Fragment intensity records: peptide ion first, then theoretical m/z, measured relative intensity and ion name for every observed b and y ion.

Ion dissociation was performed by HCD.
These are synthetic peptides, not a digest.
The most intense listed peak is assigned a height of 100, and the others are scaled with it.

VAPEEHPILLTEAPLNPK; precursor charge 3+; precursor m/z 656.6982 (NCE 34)
147.113 10 y1
171.113 41 b2
244.166 56 y2
268.166 1 b3
284.676 22 y5 2+
320.195 3 y6 2+
358.208 25 y3
397.208 1 b4
435.240 2 y8 2+
471.293 7 y4
493.769 1 b9 2+
568.345 100 y5
639.382 59 y6
653.392 3 y12 2+
768.425 40 y7
850.965 2 y15 2+
869.473 61 y8
873.446 4 b8
899.491 37 y16 2+
911.491 1 b17 2+
935.009 6 y17 2+
982.557 25 y9
986.531 10 b9
1095.641 21 y10
1099.615 5 b10
1329.705 1 b12
1400.742 1 b13

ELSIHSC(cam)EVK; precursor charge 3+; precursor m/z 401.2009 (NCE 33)
147.113 80 y1
246.181 53 y2
330.166 7 b3
375.224 6 y3
380.176 100 y6 2+
436.718 4 y7 2+
480.234 24 y8 2+
535.254 16 y4
622.286 75 y5
759.345 61 y6
827.372 6 b7

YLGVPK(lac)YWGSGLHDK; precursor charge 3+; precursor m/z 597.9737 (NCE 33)
147.113 8 y1
262.140 12 y2
277.155 29 b2
328.672 1 y6 2+
334.176 27 b3
399.199 22 y3
433.245 11 b4
512.283 3 y4
569.304 6 y5
631.812 5 y10 2+
656.336 9 y6
680.338 100 y11 2+
713.358 45 y7
729.872 1 y12 2+
730.413 2 b6
893.477 2 b7
899.437 40 y8
1062.500 55 y9
1262.616 9 y10
1359.669 17 y11

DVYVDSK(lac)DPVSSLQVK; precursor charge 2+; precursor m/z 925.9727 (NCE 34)
147.113 31 y1
215.103 56 b2
246.181 12 y2
374.240 21 y3
378.166 79 b3
477.234 8 b4
574.356 16 y5
661.388 36 y6
857.509 100 y8
972.536 34 y9
1172.652 16 y10
1259.684 22 y11
1374.711 55 y12
1473.780 12 y13